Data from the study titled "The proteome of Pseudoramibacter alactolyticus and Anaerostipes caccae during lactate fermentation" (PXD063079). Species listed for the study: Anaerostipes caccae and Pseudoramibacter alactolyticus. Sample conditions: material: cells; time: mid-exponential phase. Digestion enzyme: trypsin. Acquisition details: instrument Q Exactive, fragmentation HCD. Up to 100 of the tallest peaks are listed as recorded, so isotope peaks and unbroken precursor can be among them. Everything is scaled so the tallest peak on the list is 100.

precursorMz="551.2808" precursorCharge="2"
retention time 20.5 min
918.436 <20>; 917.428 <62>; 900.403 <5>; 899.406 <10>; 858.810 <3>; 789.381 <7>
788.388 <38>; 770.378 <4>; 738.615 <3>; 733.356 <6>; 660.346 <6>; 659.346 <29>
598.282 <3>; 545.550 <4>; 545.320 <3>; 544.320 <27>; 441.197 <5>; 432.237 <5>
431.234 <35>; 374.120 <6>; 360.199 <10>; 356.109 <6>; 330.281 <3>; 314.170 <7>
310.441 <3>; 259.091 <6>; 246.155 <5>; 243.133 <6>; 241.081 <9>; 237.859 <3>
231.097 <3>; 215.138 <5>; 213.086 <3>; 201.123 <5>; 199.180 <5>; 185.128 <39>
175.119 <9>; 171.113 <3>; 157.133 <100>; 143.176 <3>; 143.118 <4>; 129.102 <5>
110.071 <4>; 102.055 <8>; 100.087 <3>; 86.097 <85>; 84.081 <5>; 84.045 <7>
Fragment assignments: imm E-H2O 84.045 | imm L/I 86.097 | imm E 102.055 | a2 157.133 | y1 175.119 | b2 185.128 | internal-IE-CO 215.138 | internal-EE-CO 231.097 | internal-EE-H2O 241.081 | internal-IE 243.133 | y2 246.155 | internal-EE 259.091 | b3 314.170 | internal-EED-H2O 356.109 | y3 360.199 | internal-EED 374.120 | y4 431.234 | y4 13C 432.237 | y5 544.320 | y5 13C 545.320 | y6 659.346 | y6 13C 660.346 | y7-H2O 770.378 | y7 788.388 | y8 917.428 | y8 13C 918.436
Putative peptide: AIEEDIANAR - confident
Mods: none | Molecular formula: C45H76N14O18 | Precursor error: +0.8 ppm | Matched intensity: 85% | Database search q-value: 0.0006 | Taxon: Pseudoramibacter alactolyticus | Measured neutral mass: 1100.547 Da | Stretches of unproven order: A1-I2